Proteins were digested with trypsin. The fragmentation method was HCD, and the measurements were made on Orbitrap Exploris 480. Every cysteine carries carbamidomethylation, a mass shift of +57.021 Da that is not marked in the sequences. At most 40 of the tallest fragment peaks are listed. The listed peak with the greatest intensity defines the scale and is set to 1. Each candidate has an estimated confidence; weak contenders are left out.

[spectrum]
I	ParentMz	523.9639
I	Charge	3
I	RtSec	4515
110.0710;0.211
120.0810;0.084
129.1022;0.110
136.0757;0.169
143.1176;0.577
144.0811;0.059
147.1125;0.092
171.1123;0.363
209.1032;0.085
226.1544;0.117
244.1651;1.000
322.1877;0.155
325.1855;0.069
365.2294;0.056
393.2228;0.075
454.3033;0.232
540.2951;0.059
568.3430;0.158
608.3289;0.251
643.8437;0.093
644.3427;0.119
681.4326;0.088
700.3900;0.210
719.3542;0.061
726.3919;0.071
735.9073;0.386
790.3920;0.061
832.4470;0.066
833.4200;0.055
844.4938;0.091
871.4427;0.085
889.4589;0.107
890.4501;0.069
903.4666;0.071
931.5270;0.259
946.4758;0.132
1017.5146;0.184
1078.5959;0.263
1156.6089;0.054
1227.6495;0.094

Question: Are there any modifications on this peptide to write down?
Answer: No, nothing to report.

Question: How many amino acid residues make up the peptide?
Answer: 14 residues long.

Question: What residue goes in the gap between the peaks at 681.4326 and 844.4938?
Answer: It works out to 163.0612, which fits tyrosine (Y) (residue mass 163.0633).

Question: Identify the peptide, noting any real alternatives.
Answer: VALAHFSYINPLPK
P(correct): 0.99
Close rivals: none found

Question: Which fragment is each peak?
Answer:
110.0710: immonium H
120.0810: immonium F
129.1022: y1-H2O
136.0757: immonium Y
143.1176: a2
147.1125: y1
171.1123: b2
209.1032: internal AH
226.1544: y2-H2O
244.1651: y2
322.1877: internal LAH
325.1855: internal INP
393.2228: internal ALAH
454.3033: y4
568.3430: y5
608.3289: y10++
643.8437: y11++
644.3427: y11++ M+1
681.4326: y6
700.3900: y12++
726.3919: b7
735.9073: y13++
844.4938: y7
871.4427: b8-H2O
889.4589: b8
931.5270: y8
1078.5959: y9